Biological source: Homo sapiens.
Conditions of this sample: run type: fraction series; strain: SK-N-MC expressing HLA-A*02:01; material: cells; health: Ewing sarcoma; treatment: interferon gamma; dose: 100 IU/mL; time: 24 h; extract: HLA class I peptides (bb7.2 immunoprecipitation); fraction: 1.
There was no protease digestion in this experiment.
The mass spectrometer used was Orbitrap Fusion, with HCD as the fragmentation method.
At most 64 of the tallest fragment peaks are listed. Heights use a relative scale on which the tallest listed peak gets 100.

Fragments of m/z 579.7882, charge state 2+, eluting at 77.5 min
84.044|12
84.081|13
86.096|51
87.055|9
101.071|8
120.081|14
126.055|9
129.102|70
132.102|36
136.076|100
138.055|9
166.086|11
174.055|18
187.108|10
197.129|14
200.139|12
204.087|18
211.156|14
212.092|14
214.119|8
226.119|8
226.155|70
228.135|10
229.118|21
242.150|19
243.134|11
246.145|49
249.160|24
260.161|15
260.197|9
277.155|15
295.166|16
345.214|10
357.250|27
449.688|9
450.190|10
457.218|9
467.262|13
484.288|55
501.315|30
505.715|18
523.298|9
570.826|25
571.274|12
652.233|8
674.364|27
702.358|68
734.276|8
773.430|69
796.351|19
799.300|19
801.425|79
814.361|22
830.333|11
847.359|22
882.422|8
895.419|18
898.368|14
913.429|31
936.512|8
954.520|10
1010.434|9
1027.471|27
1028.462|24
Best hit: YLTESGYVNL (65%); else YLTYEGSVNL (25%)
Another sequence also explains some of the peaks.
Interpreted peaks, taking the likeliest candidate: E-H2O immonium 84.044, L/I immonium 86.096, N immonium 87.055, y1 132.102, Y immonium 136.076, y2-H2O 228.135, y2-NH3 229.118, y2 246.145, a2 249.160, b2 277.155, y3 345.214, precursor-NH3 2+ 571.274, b7-H2O 796.351, b7 814.361, y8 882.422, b8-H2O 895.419, b8 913.429, b9 1027.471